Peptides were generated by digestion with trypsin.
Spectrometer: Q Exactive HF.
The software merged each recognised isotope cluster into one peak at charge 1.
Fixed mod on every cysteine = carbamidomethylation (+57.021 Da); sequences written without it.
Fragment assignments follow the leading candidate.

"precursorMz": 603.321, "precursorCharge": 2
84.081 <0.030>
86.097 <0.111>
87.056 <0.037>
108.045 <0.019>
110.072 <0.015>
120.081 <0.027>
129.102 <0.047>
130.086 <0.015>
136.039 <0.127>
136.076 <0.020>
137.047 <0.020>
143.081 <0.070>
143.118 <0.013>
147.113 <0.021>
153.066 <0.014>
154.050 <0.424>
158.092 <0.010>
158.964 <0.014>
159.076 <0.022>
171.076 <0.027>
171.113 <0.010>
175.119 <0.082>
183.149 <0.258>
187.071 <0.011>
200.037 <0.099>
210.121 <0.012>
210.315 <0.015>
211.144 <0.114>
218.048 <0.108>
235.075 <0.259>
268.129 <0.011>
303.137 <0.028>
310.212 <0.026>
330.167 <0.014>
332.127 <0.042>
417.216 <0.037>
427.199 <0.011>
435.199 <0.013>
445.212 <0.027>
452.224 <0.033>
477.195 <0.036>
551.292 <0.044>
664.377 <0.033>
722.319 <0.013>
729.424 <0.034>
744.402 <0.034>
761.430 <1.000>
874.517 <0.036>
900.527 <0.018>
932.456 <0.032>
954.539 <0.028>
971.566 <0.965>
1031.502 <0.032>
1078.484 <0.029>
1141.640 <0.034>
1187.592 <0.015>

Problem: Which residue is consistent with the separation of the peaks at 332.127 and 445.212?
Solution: Taking the difference yields 113.085, in agreement with leucine or isoleucine (L/I), residue mass 113.084.

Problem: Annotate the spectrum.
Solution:
ion	m/z
y1	175.119
y3	452.224
y4	551.292
y5	664.377
y6	761.430
y7	874.517
y8	971.566
b2	235.075
b3	332.127
b4	445.212
y1-NH3	158.092
y3-NH3	435.199
y6-NH3	744.402
y8-NH3	954.539
b2-CH4SO	171.076
b3-CH4SO	268.129
b4-H2O	427.199
a4	417.216
int(PL-CO)	183.149
int(PL)	211.144
int(PLV)	310.212
immonium L/I	86.097
immonium N	87.056
immonium Y	136.076

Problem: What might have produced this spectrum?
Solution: SM(ox)PLPLVYNR
Match confidence: 99%
Lower-ranked matches: nothing close